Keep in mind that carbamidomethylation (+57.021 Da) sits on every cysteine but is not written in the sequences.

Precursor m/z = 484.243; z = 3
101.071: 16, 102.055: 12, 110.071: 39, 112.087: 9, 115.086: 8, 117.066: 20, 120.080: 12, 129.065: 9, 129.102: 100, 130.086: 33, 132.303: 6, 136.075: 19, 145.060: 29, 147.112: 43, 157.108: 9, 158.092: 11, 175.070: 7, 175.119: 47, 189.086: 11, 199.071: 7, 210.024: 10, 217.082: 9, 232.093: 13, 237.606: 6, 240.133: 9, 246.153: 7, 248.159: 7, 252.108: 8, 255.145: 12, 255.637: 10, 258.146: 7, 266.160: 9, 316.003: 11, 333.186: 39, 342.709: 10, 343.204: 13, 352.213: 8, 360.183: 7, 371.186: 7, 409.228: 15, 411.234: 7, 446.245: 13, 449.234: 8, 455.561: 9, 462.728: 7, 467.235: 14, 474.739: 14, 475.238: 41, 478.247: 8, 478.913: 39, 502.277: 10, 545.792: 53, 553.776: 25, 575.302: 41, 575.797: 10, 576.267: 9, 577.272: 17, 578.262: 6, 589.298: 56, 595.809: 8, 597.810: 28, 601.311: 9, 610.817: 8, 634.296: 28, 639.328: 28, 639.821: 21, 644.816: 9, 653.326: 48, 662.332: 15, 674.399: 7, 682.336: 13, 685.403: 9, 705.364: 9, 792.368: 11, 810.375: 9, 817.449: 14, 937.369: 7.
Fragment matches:
  175.119 y1 +R
  246.153 y2 +A
  817.449 y7
  409.228 y7 2+
  502.277 y9 2+ +SV
  545.792 y10 2+ +S
  682.336 y13 2+ +GSE
  145.060 b2 +SG
  232.093 b3 +S
  157.108 y1-H2O
  158.092 y1-NH3
  685.403 y6-NH3
  342.709 y6-H2O 2+
  343.204 y6-NH3 2+
  601.311 y11-H2O 2+
  117.066 a2
  101.071 imm. Q
  102.055 imm. E
  112.087 imm. R-NH3
Assignment: SGSESSVDQKTVAR, probability 0.99
Mods: none; Bond coverage: 8 of 13; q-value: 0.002; From protein: Serine/arginine repetitive matrix protein 2 (SRRM2, Q9UQ35); Location: 1517-1530; Protein's organism: Homo sapiens; Neutral mass: 1449.707 Da; Order taken from the database: S6-V7, D8-V12

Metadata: The study covers Homo sapiens and Mus musculus. The proteins had been digested by trypsin. Run on Q Exactive.